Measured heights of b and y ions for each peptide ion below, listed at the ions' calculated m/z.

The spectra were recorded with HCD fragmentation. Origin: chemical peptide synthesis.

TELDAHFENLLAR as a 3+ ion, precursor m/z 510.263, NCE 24
175.119 = 1 = y1
231.098 = 32 = b2
246.156 = 2 = y2
359.240 = 4 = y3
472.324 = 1 = y4
500.272 = 8 = y8²⁺
535.791 = 15 = y9²⁺
586.367 = 3 = y5
593.304 = 18 = y10²⁺
649.846 = 100 = y11²⁺
714.367 = 14 = y12²⁺
715.410 = 2 = y6
862.478 = 5 = y7

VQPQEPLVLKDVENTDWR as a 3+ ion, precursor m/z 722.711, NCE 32
175.119 = 8 = y1
228.134 = 43 = b2
361.198 = 73 = y2
476.225 = 1 = y3
577.273 = 2 = y4
581.778 = 4 = y9²⁺
582.288 = 4 = b5
638.320 = 4 = y10²⁺
687.854 = 3 = y11²⁺
691.316 = 11 = y5
792.923 = 38 = y13²⁺
820.358 = 11 = y6
857.444 = 14 = y14²⁺
903.468 = 2 = b16²⁺
919.427 = 15 = y7
921.473 = 8 = y15²⁺
970.000 = 100 = y16²⁺
1034.454 = 30 = y8
1162.549 = 20 = y9
1275.633 = 23 = y10
1374.701 = 7 = y11
1487.785 = 1 = y12
1584.838 = 14 = y13
1713.881 = 1 = y14

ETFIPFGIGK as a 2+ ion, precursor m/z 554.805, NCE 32
204.134 = 6 = y2
231.098 = 6 = b2
261.158 = 1 = y5²⁺
309.684 = 7 = y6²⁺
317.218 = 3 = y3
374.240 = 12 = y4
378.166 = 7 = b3
521.308 = 6 = y5
618.361 = 100 = y6
731.445 = 8 = y7
878.513 = 7 = y8

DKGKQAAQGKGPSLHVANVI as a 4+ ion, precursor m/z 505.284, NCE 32
132.102 = 48 = y1
231.170 = 4 = y2
244.129 = 5 = b2
350.193 = 2 = b7²⁺
414.222 = 2 = b8²⁺
429.246 = 3 = b4
456.253 = 2 = b14³⁺
501.939 = 64 = b15³⁺
506.780 = 10 = b10²⁺
534.962 = 33 = b16³⁺
535.291 = 37 = b11²⁺
557.304 = 2 = b5
558.641 = 52 = b17³⁺
596.655 = 100 = b18³⁺
628.341 = 2 = b6
629.678 = 19 = b19³⁺
683.875 = 9 = b14²⁺
699.378 = 3 = b7
752.405 = 14 = b15²⁺
801.939 = 3 = b16²⁺
827.437 = 2 = b8
837.458 = 3 = b17²⁺
884.458 = 1 = b9
894.479 = 7 = b18²⁺

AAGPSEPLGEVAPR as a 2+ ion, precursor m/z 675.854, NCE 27
143.081 = 2 = b2
200.103 = 2 = b3
272.172 = 8 = y2
297.156 = 1 = b4
343.209 = 7 = y3
384.188 = 2 = b5
419.743 = 5 = y8²⁺
442.277 = 5 = y4
513.230 = 14 = b6
571.320 = 2 = y5
576.306 = 36 = y11²⁺
604.817 = 49 = y12²⁺
628.341 = 11 = y6
640.336 = 5 = y13²⁺
723.367 = 2 = b8
741.425 = 3 = y7
838.478 = 100 = y8
909.431 = 2 = b10
967.521 = 8 = y9
1008.500 = 2 = b11
1054.553 = 7 = y10
1079.537 = 2 = b12
1151.605 = 3 = y11
1208.627 = 3 = y12

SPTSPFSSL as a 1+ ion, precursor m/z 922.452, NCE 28
185.092 = 5 = b2
219.134 = 2 = y2
286.140 = 4 = b3
306.166 = 4 = y3
373.172 = 13 = b4
453.234 = 3 = y4
470.225 = 5 = b5
550.287 = 100 = y5
617.293 = 14 = b6
637.319 = 21 = y6
704.325 = 11 = b7
738.367 = 2 = y7
791.357 = 6 = b8
835.420 = 5 = y8

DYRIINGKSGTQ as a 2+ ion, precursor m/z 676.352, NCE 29
147.076 = 26 = y1
248.124 = 16 = y2
392.178 = 11 = y4
435.199 = 11 = b3
520.273 = 5 = y5
524.283 = 11 = b9²⁺
548.283 = 5 = b4
577.294 = 11 = y6
603.317 = 11 = b11²⁺
618.838 = 100 = y11²⁺
661.367 = 21 = b5
691.337 = 11 = y7
775.410 = 16 = b6
832.431 = 5 = b7
960.526 = 21 = b8

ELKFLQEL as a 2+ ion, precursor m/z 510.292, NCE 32
132.102 = 92 = y1
243.134 = 100 = b2
518.297 = 11 = b4
631.381 = 18 = b5
759.440 = 19 = b6
777.451 = 12 = y6
888.483 = 18 = b7

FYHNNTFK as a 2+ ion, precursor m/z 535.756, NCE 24
147.113 = 9 = y1
294.181 = 4 = y2
311.139 = 9 = b2
380.690 = 100 = y6²⁺
448.198 = 13 = b3
462.222 = 31 = y7²⁺
509.272 = 2 = y4
623.315 = 18 = y5
760.374 = 38 = y6
777.331 = 4 = b6
923.437 = 2 = y7
924.400 = 4 = b7

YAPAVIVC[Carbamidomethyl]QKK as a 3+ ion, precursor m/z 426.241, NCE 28
147.113 = 8 = y1
235.108 = 26 = b2
275.208 = 3 = y2
331.686 = 3 = y5²⁺
332.160 = 6 = b3
388.228 = 7 = y6²⁺
403.198 = 4 = b4
403.266 = 4 = y3
437.763 = 19 = y7²⁺
473.281 = 18 = y8²⁺
502.266 = 3 = b5
521.807 = 100 = y9²⁺
557.326 = 11 = y10²⁺
563.297 = 19 = y4
662.365 = 27 = y5
775.449 = 34 = y6
874.518 = 28 = y7
945.555 = 12 = y8

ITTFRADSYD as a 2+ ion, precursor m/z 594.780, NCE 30
134.045 = 23 = y1
215.139 = 40 = b2
297.108 = 21 = y2
384.140 = 2 = y3
446.730 = 2 = b8²⁺
487.714 = 1 = y8²⁺
619.356 = 5 = b5
690.393 = 2 = b6
726.305 = 8 = y6
805.420 = 19 = b7
873.374 = 20 = y7
892.452 = 40 = b8
974.421 = 100 = y8
1055.516 = 9 = b9
1075.469 = 53 = y9

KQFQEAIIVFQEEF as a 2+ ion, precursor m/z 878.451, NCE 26
166.086 = 20 = y1
295.129 = 8 = y2
404.229 = 4 = b3
423.229 = 3 = b7²⁺
424.171 = 13 = y3
479.771 = 13 = b8²⁺
529.306 = 22 = b9²⁺
552.230 = 25 = y4
602.840 = 9 = b10²⁺
661.330 = 7 = b5
666.869 = 10 = b11²⁺
699.298 = 35 = y5
731.390 = 30 = b12²⁺
732.367 = 11 = b6
795.912 = 10 = b13²⁺
798.367 = 16 = y6
845.452 = 58 = b7
911.451 = 12 = y7
958.536 = 78 = b8
1024.535 = 3 = y8
1057.604 = 100 = b9
1204.672 = 34 = b10
1332.731 = 17 = b11
1461.774 = 6 = b12